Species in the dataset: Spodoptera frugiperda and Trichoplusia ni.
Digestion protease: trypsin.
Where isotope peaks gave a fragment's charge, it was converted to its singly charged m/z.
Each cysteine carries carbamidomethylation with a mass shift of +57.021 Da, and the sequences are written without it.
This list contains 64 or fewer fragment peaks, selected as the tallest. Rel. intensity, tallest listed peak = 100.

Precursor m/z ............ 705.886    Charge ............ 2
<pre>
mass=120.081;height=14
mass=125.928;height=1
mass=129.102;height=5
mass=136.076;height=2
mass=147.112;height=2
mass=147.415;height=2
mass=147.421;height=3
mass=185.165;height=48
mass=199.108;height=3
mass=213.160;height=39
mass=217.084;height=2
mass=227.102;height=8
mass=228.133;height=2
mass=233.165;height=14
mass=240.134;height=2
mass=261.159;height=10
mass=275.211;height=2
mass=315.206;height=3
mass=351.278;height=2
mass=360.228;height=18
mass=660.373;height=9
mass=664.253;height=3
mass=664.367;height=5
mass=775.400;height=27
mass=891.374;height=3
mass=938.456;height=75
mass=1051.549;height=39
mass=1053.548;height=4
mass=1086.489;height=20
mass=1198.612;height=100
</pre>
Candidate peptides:
#1 VIFLYDEQQKK [0.99]
Modified residues: none | Molecular formula: C66H103N15O19 | Calculated monoisotopic mass: 1409.7555 Da | Backbone bonds with an ion: 7 of 10 | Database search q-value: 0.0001 | Precursor neutral mass: 1409.757 Da | Stretches of unproven order: V1-I2, E7-Q9
Peak annotations:
<pre>
mass=120.081;height=14 = F immonium
mass=125.928;height=1 = ?
mass=129.102;height=5 = y1-H2O
mass=136.076;height=2 = Y immonium
mass=147.112;height=2 = y1
mass=147.415;height=2 = ?
mass=147.421;height=3 = ?
mass=185.165;height=48 = a2
mass=199.108;height=3 = ?
mass=213.160;height=39 = b2
mass=217.084;height=2 = ?
mass=227.102;height=8 = ?
mass=228.133;height=2 = ?
mass=233.165;height=14 = IF-CO internal
mass=240.134;height=2 = ?
mass=261.159;height=10 = IF internal
mass=275.211;height=2 = y2
mass=315.206;height=3 = ?
mass=351.278;height=2 = ?
mass=360.228;height=18 = b3
mass=660.373;height=9 = y5
mass=664.253;height=3 = ?
mass=664.367;height=5 = ?
mass=775.400;height=27 = y6
mass=891.374;height=3 = ?
mass=938.456;height=75 = y7
mass=1051.549;height=39 = y8
mass=1053.548;height=4 = ?
mass=1086.489;height=20 = ?
mass=1198.612;height=100 = y9
</pre>